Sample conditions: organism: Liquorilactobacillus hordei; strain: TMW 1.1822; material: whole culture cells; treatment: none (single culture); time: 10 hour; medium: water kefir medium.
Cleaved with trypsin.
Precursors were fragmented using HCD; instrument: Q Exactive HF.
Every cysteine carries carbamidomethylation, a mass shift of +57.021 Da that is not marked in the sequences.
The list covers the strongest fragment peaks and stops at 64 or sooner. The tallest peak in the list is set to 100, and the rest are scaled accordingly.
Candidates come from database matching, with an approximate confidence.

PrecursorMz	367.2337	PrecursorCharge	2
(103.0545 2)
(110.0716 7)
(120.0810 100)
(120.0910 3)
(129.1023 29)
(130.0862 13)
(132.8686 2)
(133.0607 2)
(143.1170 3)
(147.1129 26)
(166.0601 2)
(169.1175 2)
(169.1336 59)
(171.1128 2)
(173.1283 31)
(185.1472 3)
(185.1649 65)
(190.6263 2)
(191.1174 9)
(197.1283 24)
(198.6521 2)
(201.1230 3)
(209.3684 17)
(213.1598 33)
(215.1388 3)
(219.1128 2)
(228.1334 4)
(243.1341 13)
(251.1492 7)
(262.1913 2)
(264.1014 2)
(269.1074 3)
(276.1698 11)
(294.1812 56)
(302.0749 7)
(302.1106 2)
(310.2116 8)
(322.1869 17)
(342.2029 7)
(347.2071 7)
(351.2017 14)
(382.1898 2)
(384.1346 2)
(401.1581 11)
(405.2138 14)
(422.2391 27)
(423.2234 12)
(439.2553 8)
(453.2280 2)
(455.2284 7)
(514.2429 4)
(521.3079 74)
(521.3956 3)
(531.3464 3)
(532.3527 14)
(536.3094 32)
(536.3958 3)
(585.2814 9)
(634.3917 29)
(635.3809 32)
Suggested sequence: VLVAGFK, 99%
Source protein: 4-hydroxy-tetrahydrodipicolinate reductase (dapB, A0A3Q8CDB7)
Protein positions: 4-10
Taxon: Liquorilactobacillus hordei
Measured neutral mass: 732.453 Da
Order taken from the database: none
Matched peaks:
F immonium: 120.08
y1-H2O: 129.10
y1-NH3: 130.09
int. VA-CO: 143.12
y1: 147.11
int. VA: 171.11
a2: 185.16
b2: 213.16
int. VAG: 228.13
y2-H2O: 276.17
y2: 294.18
y3: 351.20
y4-NH3: 405.21
y4: 422.24
y5: 521.31
y6: 634.39